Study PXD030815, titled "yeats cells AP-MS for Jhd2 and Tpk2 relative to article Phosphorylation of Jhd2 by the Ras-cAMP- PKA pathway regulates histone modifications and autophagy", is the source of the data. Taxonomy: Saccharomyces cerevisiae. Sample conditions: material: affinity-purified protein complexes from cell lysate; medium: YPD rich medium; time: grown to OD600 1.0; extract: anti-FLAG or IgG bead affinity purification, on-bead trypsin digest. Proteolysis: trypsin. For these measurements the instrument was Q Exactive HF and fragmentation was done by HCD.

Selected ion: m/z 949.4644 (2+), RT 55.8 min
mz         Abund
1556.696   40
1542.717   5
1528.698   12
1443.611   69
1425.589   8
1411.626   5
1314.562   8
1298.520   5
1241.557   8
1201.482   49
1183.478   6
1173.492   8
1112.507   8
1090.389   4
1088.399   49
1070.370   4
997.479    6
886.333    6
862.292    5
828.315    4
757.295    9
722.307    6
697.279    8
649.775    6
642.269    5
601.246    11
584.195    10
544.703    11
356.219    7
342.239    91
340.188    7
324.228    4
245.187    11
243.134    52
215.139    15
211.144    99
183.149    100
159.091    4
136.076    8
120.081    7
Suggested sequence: LEIPEFMHDESDIPIL (near certain)
PTMs: none; Calculated mass: 1896.9179 Da; Error: -1.9 ppm; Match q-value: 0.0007; Termini: one end was not made by the enzyme; Residues the ladder does not order: L1-E2, P4-H8, S11-D12
Peak labels: 120.08: F immonium; 183.15: int. IP-CO; 211.14: int. IP; 215.14: a2; 243.13: b2; 245.19: y2; 324.23: y3-H2O; 340.19: int. EIP; 342.24: y3; 356.22: b3; 642.27: int. PEFMH; 722.31: b12++; 757.30: int. PEFMHD; 997.48: b8; 1112.51: b9; 1241.56: b10; 1425.59: b12-H2O; 1443.61: b12; 1528.70: a13; 1542.72: y13; 1556.70: b13